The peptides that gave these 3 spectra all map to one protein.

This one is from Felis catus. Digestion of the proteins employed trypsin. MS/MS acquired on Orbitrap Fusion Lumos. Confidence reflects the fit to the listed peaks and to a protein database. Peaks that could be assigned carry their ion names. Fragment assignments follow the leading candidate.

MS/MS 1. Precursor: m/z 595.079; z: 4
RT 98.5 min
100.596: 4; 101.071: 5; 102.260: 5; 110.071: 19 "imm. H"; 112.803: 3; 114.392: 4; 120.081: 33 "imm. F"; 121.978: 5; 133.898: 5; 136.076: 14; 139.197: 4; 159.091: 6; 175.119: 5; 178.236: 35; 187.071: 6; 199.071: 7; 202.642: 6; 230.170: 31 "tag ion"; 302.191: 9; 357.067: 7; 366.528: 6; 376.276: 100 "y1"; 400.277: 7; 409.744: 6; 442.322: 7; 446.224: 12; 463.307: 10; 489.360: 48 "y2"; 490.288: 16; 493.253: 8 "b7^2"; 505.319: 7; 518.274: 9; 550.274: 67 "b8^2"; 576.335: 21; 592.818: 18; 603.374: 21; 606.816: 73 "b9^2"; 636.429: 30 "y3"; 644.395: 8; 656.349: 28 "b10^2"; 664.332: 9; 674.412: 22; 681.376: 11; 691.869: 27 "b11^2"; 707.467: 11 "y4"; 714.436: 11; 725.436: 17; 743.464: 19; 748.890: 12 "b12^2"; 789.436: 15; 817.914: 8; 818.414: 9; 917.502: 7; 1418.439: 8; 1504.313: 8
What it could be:
1. [TMT6plex]-GAM[Oxidation]LTHENIVANSSAFLK[TMT6plex] 0.99

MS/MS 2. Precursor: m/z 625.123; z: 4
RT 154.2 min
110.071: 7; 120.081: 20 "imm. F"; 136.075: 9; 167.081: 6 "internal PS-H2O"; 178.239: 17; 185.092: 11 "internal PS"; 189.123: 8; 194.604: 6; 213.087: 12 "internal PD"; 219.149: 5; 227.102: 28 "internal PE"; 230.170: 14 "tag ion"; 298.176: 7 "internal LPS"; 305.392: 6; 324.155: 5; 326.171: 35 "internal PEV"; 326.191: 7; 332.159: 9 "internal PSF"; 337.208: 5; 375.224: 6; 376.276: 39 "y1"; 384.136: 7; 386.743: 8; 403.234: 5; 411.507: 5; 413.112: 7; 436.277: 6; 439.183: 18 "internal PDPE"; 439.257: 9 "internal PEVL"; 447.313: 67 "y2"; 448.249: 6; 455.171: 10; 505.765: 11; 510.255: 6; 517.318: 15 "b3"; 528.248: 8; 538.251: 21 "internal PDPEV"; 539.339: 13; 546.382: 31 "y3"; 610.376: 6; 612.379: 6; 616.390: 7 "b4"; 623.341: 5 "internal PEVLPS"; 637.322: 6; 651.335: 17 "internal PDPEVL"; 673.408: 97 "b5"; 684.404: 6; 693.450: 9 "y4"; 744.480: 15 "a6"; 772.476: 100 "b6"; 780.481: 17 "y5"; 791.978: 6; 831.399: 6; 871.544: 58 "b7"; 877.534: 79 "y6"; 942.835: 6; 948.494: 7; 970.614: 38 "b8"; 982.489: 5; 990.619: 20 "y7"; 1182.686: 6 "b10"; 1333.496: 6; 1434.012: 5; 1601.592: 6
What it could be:
1. [TMT6plex]-SSLVGVVVPDPEVLPSFVAK[TMT6plex] 0.99

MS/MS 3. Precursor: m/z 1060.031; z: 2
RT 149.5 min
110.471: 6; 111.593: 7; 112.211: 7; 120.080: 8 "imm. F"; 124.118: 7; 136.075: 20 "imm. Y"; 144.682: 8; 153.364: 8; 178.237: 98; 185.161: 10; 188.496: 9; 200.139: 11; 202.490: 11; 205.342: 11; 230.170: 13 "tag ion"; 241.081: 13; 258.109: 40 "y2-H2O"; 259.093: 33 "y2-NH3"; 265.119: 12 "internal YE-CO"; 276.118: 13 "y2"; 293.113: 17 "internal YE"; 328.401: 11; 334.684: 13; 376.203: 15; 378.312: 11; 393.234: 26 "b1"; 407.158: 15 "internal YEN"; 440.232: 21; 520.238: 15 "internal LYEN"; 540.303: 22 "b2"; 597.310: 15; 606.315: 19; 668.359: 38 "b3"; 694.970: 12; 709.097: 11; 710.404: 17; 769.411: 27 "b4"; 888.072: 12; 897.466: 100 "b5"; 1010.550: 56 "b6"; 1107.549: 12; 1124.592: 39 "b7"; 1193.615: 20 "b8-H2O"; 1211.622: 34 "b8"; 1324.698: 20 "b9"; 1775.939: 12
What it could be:
1. [TMT6plex]-YFQTQINSLYENIQE 0.99

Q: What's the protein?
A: Long-chain-fatty-acid--CoA ligase (ACSL5, A0ABI7W132).

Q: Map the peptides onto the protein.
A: GAMLTHENIVANSSAFLK (323-340), SSLVGVVVPDPEVLPSFVAK (633-652), YFQTQINSLYENIQE (722-736).

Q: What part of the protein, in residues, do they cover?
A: 53 of 736 amino acid residues (7%).